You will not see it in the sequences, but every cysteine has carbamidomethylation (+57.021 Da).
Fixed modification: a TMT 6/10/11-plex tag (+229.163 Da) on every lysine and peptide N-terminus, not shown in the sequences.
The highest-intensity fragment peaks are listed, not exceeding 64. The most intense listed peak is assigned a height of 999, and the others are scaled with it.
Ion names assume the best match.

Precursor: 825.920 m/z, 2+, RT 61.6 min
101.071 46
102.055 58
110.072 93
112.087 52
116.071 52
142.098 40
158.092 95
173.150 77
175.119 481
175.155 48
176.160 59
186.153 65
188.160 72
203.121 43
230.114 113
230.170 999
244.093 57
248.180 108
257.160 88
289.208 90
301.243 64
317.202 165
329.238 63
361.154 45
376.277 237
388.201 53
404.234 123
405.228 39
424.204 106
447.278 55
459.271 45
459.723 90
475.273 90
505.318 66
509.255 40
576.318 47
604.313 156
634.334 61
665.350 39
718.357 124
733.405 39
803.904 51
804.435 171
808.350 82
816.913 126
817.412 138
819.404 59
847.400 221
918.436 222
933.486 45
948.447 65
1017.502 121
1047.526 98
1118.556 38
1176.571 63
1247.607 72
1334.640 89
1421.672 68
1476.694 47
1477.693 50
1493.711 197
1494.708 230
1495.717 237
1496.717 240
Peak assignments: 101.071 [imm(Q)], 102.055 [imm(E)], 112.087 [imm(R-NH3)], 158.092 [y1-NH3], 175.119 [y1], 230.114 [int(TQ)], 230.170 [tag ion], 244.093 [int(EN)], 257.160 [y2-NH3], 289.208 [a1], 317.202 [b1], 361.154 [int(TQM)], 388.201 [y3-NH3], 404.234 [b2], 405.228 [y3], 447.278 [a3], 475.273 [b3], 576.318 [a4], 604.313 [b4], 634.334 [y5], 718.357 [b5], 733.405 [y6], 804.435 [y7], 816.913 [prec-H2O++], 817.412 [prec-NH3++], 819.404 [a6], 847.400 [b6], 918.436 [b7], 933.486 [y8], 1017.502 [b8], 1047.526 [y9], 1118.556 [b9], 1176.571 [y10], 1247.607 [y11], 1334.640 [y12]
Rank 1: SSAENEAVTQMVR
Confidence in the match: 0.99
Modified residues: only the fixed ones
Cleavages seen: 11 of 12
From protein: Conglutinin (CGN1, P23805)
Residues: 287-299
Taxon: Bos taurus
Observed mass: 1649.825 Da
Residues the ladder does not order: M11-V12

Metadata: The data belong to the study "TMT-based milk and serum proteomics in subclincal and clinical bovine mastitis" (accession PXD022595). The sample material stems from Bos taurus. Conditions of this sample: material: serum. Cleavage enzyme: trypsin. Analysis was carried out on Q Exactive.